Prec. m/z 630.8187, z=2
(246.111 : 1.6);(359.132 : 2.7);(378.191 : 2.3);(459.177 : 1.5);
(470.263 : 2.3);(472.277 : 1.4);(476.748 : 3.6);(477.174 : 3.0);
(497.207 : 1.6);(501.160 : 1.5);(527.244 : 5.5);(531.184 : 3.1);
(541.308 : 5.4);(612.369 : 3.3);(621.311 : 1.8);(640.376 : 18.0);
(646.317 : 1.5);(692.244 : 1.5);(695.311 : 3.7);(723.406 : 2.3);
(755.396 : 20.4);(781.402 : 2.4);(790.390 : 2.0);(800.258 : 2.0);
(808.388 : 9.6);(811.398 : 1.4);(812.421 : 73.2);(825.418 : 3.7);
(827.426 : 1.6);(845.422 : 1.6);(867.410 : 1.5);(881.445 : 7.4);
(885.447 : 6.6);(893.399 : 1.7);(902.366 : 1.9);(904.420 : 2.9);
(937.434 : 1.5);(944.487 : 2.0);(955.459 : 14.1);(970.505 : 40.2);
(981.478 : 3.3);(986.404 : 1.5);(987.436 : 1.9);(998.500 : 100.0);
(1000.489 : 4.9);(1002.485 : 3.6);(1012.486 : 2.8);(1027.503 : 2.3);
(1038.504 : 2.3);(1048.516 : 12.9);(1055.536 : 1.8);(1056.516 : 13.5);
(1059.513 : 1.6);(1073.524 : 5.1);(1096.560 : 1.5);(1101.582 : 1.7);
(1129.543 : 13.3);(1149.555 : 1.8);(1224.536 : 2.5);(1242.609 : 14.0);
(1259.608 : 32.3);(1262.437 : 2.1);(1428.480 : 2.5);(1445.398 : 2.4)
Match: RVVDAVDGWML
Posterior probability: 0.99
Alternatives: none close
Modifications: none
Explained intensity: 56%
Bond coverage: 7 of 10
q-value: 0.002
Marked peaks: 359.13 -> internal DGW; 470.26 -> b4; 541.31 -> b5; 640.38 -> b6; 755.40 -> b7; 812.42 -> b8; 970.51 -> a9; 981.48 -> b9-NH3; 987.44 -> y9-H2O; 998.50 -> b9; 1129.54 -> b10

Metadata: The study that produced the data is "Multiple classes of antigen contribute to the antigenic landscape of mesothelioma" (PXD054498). Taxon: Homo sapiens. Recorded for this sample: material: pleural effusion cells; clinical group: epithelioid malignant pleural mesothelioma; extract: HLA class I peptides (W6/32 immunoprecipitation). The experiment did not involve protease digestion of the sample. MS/MS acquired on Bruker Daltonics timsTOF series.